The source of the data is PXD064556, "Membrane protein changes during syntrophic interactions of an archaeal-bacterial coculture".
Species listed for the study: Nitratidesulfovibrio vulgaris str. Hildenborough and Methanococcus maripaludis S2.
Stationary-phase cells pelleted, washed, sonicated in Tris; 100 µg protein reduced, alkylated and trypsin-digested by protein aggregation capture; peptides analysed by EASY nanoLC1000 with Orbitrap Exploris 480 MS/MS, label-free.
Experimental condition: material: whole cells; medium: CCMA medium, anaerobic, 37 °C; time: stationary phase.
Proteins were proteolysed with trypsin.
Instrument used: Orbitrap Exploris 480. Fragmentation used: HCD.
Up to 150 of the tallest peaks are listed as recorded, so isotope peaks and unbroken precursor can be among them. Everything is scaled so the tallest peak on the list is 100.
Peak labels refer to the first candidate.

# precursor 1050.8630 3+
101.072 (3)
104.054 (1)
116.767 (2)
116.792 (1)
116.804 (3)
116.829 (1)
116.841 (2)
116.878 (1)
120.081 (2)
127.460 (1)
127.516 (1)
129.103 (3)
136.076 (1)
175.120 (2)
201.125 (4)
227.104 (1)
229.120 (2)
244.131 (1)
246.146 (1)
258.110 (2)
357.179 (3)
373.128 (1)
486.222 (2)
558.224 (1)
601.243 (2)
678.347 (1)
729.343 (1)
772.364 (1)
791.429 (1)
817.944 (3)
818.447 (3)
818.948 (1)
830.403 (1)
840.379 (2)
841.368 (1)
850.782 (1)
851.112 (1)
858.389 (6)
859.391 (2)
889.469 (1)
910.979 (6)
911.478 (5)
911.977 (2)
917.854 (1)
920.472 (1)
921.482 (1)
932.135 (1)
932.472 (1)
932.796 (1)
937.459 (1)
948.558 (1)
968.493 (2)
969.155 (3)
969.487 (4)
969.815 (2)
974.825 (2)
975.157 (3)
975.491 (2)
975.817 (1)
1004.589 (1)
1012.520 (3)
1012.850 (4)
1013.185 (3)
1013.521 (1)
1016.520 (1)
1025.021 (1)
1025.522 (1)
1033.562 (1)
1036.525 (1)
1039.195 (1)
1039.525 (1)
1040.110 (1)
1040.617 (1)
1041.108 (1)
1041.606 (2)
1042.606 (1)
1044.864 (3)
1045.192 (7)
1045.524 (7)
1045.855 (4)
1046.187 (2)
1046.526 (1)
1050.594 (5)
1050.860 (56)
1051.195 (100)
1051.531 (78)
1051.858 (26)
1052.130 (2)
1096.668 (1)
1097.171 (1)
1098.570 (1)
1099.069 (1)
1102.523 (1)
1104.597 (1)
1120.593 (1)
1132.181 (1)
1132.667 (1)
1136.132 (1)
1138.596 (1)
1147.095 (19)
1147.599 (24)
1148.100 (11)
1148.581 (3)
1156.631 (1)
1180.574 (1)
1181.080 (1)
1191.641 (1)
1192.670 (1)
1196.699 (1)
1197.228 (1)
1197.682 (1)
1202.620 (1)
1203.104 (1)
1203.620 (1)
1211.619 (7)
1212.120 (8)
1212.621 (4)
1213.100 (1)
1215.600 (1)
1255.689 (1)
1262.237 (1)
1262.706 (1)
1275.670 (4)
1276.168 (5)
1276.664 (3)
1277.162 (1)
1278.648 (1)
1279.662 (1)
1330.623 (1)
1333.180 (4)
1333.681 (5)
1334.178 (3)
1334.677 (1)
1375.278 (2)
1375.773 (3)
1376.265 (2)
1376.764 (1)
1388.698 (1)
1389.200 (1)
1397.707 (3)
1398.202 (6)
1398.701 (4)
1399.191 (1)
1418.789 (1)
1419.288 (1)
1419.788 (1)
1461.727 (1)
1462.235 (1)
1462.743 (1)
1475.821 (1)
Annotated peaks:
y1 175.120
y6 678.347
y7 791.429
y8 920.472
y9 1033.562
y10 1120.593
y11 1191.641
y12 1278.648
y15 2+ 817.944
y17 2+ 910.979
y18 2+ 968.493
y19 2+ 1025.021
y20 2+ 1098.570
y21 2+ 1147.095
y22 2+ 1211.619
y23 2+ 1275.670
y24 2+ 1333.180
y25 2+ 1397.707
y25 3+ 932.135
y26 2+ 1461.727
y26 3+ 974.825
y27 3+ 1012.520
b2 229.120
b3 357.179
b4 486.222
b5 601.243
b6 729.343
b7 858.389
b9 1102.523
b10 1215.600
b11 1330.623
b21 2+ 1180.574
y9-NH3 1016.520
y21-NH3 2+ 1138.596
y22-H2O 2+ 1202.620
y22-NH3 2+ 1203.104
y25-H2O 2+ 1388.698
b7-H2O 840.379
b7-NH3 841.368
a2 201.125
precursor-H2O 3+ 1044.864
precursor-NH3 3+ 1045.192
precursor 3+ 1050.860
internal-EP 227.104
internal-DK 244.131
internal-QE 258.110
Q immonium 101.072
M immonium 104.054
F immonium 120.081
y15 2+ isotope 818.447
y15 2+ 2nd isotope 818.948
b7 isotope 859.391
y17 2+ isotope 911.478
y17 2+ 2nd isotope 911.977
y8 isotope 921.482
y25 3+ isotope 932.472
y26 3+ isotope 975.157
y26 3+ 2nd isotope 975.491
y26 3+ 3rd isotope 975.817
y27 3+ isotope 1012.850
y27 3+ 2nd isotope 1013.185
y27 3+ 3rd isotope 1013.521
y19 2+ isotope 1025.522
precursor-NH3 3+ isotope 1045.524
precursor-NH3 3+ 2nd isotope 1045.855
precursor-NH3 3+ 3rd isotope 1046.187
precursor 3+ isotope 1051.195
precursor 3+ 2nd isotope 1051.531
precursor 3+ 3rd isotope 1051.858
y20 2+ isotope 1099.069
y21 2+ isotope 1147.599
y21 2+ 2nd isotope 1148.100
b21 2+ isotope 1181.080
y22 2+ isotope 1212.120
y22 2+ 2nd isotope 1212.621
y23 2+ isotope 1276.168
y23 2+ 2nd isotope 1276.664
y23 2+ 3rd isotope 1277.162
y12 isotope 1279.662
y24 2+ isotope 1333.681
y24 2+ 2nd isotope 1334.178
y24 2+ 3rd isotope 1334.677
y25-H2O 2+ isotope 1389.200
y25 2+ isotope 1398.202
y25 2+ 2nd isotope 1398.701
y25 2+ 3rd isotope 1399.191
y26 2+ isotope 1462.235
y26 2+ 2nd isotope 1462.743
Sequence: DLQEDKEPFIDADRTVSASLEIMAGMLR (0.99)
Modifications: none
Precursor mass error: +9.5 ppm
Intensity explained: 86%
From protein: Argininosuccinate lyase (argH, Q72D36)
Location: 322-349
Species: Nitratidesulfovibrio vulgaris
Observed mass: 3149.567 Da
Stretches of unproven order: A12-D13, R14-V16, M23-L27